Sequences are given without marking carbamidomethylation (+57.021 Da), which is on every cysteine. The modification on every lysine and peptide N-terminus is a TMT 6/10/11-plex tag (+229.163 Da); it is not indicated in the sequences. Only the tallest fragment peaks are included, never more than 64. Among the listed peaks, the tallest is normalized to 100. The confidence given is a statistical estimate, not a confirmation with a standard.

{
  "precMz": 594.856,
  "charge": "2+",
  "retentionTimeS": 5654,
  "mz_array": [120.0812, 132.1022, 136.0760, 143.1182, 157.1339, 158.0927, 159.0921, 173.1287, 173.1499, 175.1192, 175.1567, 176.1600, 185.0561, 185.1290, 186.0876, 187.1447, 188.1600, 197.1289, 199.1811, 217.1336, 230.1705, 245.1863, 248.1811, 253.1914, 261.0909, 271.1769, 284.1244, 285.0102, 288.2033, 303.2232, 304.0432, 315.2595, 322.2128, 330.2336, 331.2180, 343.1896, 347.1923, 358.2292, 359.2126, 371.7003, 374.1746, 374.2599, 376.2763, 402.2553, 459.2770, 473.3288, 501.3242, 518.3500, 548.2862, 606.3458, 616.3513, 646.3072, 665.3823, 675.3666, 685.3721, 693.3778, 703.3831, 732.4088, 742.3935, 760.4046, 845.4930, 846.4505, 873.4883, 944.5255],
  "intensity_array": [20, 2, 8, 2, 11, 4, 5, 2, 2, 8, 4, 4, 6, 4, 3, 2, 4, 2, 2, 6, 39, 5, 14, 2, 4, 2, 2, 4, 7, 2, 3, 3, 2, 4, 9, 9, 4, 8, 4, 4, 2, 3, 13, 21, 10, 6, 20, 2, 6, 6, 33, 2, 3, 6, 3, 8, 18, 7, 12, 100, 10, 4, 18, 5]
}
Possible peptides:
- TAVDSGIALL 99%
PTMs: only the fixed ones
Elemental formula: C50[13C]4H94N11[15N]O17
Monoisotopic mass: 1187.6964 Da
Matched intensity: 60%
Source protein: Carbamoyl-phosphate synthase [ammonia], mitochondrial (Cps1, Q8C196)
Residues: 1455-1464
Neutral mass: 1187.697 Da
Explained peaks:
132.10  y1+
157.13  IA-CO internal
185.13  IA internal
230.17  cleaved tag
245.19  y2+
303.22  a1+
331.22  b1+
374.26  a2+
402.26  b2+
473.33  a3+
501.32  b3+
616.35  b4+
685.37  b5-H2O+
703.38  b5+
732.41  a6+
742.39  b6-H2O+
760.40  b6+
845.49  a7+
873.49  b7+
944.53  b8+

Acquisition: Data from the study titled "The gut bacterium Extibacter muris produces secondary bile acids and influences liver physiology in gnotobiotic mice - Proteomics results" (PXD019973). The biological source of the sample is Mus musculus. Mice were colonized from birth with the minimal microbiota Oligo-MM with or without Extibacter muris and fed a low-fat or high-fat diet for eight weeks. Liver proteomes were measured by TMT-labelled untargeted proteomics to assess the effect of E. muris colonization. Experimental condition: material: liver. Enzyme used for proteolysis: trypsin. Measured on Q Exactive HF.